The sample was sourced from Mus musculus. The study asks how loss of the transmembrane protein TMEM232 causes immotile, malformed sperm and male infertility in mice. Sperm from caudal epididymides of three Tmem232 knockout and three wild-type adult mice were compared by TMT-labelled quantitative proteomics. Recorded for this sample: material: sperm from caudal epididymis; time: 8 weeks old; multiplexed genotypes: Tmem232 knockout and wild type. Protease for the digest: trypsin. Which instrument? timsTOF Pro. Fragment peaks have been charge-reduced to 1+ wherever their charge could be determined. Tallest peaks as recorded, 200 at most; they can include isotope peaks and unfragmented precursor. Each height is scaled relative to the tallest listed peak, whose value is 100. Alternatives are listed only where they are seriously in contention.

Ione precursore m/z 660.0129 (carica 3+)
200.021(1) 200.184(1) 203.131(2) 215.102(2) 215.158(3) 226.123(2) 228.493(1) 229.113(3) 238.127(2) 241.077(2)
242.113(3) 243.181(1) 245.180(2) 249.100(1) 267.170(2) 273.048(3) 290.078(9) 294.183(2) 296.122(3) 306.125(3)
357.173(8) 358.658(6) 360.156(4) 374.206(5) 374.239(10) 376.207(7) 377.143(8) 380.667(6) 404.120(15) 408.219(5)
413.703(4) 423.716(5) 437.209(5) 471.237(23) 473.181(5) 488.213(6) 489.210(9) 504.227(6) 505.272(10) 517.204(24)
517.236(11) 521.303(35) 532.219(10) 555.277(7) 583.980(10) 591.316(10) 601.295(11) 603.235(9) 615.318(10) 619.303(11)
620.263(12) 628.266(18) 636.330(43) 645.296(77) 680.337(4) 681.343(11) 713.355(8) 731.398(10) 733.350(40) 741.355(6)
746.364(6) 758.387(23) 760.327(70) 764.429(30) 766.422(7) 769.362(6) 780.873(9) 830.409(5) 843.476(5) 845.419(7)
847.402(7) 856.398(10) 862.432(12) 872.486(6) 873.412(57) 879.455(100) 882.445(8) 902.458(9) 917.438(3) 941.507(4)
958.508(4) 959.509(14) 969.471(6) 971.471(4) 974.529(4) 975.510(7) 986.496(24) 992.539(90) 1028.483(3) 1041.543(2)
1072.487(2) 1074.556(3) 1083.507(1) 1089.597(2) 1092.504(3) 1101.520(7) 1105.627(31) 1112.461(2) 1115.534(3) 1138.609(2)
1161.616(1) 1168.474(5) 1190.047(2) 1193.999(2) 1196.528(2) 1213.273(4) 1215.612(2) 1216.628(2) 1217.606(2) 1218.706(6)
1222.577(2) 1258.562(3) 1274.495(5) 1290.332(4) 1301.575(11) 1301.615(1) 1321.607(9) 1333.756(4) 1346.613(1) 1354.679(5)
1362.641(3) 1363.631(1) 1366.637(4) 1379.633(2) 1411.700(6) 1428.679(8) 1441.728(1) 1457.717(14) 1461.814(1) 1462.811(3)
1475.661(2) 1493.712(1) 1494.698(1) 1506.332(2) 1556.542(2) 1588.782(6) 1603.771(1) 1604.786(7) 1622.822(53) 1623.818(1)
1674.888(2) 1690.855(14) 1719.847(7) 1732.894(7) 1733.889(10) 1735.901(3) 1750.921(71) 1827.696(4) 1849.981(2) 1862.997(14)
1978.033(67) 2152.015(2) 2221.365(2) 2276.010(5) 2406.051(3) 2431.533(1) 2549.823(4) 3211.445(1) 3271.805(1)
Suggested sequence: DLKC(+57.02)ENLLLDKDFNIK
Match probability: 99%
PTMs: carbamidomethylation on C4
Molecular formula: C87H144N22O28S
Monoisotopic mass: 1977.0241 Da
Mass error: -3.7 ppm
Intensity explained: 49%
Backbone bonds with an ion: 11 of 15
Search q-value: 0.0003
Order not fixed by the main ion series: K3-C4, E5-N6, N14-K16
Fragment annotation: 374.239 y3; 521.303 y4; 636.330 y5; 764.429 y6; 879.455 y7; 992.539 y8; 1105.627 y9; 1218.706 y10; 731.398 y12²⁺; 583.980 y14³⁺; 1862.997 y15; 760.327 b6; 380.667 b6²⁺; 873.412 b7; 437.209 b7²⁺; 986.496 b8; 1457.717 b12; 1604.786 b13; 619.303 y5-NH3; 374.206 y6-NH3²⁺; 862.432 y7-NH3; 974.529 y8-H2O; 975.510 y8-NH3; 1732.894 y14-NH3; 969.471 b8-NH3; 845.419 a7; 1978.033 parent; 290.078 internal C(+57.02)E; 357.173 internal ENL; 377.143 internal DFN; 404.120 internal C(+57.02)EN; 517.204 internal C(+57.02)ENL; 532.219 internal KC(+57.02)EN; 1733.889 y14-NH3 iso1